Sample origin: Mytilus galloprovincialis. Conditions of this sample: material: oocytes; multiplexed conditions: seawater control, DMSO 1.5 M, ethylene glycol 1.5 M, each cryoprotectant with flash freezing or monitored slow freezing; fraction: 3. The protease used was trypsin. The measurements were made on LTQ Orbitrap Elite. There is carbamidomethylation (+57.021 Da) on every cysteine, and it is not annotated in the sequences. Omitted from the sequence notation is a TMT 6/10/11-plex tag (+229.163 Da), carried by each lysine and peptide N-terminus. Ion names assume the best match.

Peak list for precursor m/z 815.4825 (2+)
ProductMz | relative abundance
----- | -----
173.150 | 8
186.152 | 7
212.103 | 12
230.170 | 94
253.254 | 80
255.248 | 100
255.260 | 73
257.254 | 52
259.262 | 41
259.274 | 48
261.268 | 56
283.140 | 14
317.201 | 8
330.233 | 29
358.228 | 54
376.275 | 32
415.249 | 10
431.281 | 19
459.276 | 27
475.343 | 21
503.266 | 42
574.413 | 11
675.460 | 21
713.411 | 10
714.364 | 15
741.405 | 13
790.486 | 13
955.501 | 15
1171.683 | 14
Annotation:
- y1, 376.275
- y2, 475.343
- y3, 574.413
- y4, 675.460
- y5, 790.486
- y9, 1171.683
- b1, 358.228
- b2, 459.276
- b5, 741.405
- b7, 955.501
- a1, 330.233
- a2, 431.281
- a5, 713.411
- int(PNA), 283.140
- cleaved tag, 230.170
Call: QTPNAVDTVVK, 0.99
Chemical formula: C66[13C]8H126N16[15N]2O22
Calculated mass: 1628.9503 Da
Mass error: +0.1 ppm
Matched intensity: 41%
Backbone bonds with an ion: 8 of 10
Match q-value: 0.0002
Observed mass: 1628.950 Da